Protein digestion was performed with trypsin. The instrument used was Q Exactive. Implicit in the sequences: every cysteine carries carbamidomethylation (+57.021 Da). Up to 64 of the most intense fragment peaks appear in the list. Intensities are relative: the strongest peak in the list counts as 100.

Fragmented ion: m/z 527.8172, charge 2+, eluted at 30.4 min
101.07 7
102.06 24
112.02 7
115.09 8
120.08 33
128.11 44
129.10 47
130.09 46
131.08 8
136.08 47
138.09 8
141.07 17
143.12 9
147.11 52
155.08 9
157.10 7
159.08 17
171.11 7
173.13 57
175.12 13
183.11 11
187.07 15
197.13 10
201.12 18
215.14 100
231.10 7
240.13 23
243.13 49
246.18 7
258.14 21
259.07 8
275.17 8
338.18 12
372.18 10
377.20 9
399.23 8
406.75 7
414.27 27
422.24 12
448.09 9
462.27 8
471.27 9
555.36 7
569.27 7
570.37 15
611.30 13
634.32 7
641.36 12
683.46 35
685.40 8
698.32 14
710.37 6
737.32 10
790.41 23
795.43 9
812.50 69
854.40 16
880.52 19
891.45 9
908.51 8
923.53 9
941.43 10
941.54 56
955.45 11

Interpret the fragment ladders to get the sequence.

Precursor at m/z 527.8172 and 2+, hence neutral mass 1053.620 Da.

y-ion ladder, read starting at the C-terminus, from H2O plus a proton (19.018):
y1 147.11: +128.09 = K
y(n) 414.27: +267.16 = a gap of unknown composition
y(n) 570.37: +156.10 = R
y(n) 683.46: +113.09 = L/I
y(n) 812.50: +129.04 = E
y(n) 941.54: +129.04 = E
Last y -> MH+ (whole peptide): 113.09 = L/I

The b ladder begins at 1.007 (a proton) and is read from the N-terminus:
b2 243.13: +242.12 = possibly E + L/I, or K + N (order not shown)
b3 372.18: +129.05 = E
b5 641.36: +269.18 = possibly L/I + R (order not shown)
b7 795.43: +154.07 = possibly G + P (order not shown)
b8 908.51: +113.08 = L/I
Spacing between the final b ion and MH+ minus water: 128.11 = K

What the steps support is LEELR<154.07>LK; they leave the rest open. Each L may be isoleucine.

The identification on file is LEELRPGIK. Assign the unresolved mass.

The gap of 154.07 is PG, calculated 154.074.
Its calculated mass is 1053.618 Da, and the precursor gives 1053.620.

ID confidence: almost certain, 99%
Identified fragments:
a2: 215.14
y7: 812.50
y8: 941.54
y1: 147.11
b2: 243.13
y1-H2O: 129.10
y1-NH3: 130.09
y6: 683.46
y4: 414.27
imm(E): 102.06
a8: 880.52
y5: 570.37
b5: 641.36
b3: 372.18
y8-H2O: 923.53
internal PG: 155.08
internal GI-CO: 143.12
y8 2+: 471.27
b7: 795.43
b8: 908.51
y8-H2O 2+: 462.27
internal ELR: 399.23
y7 2+: 406.75
internal GI: 171.11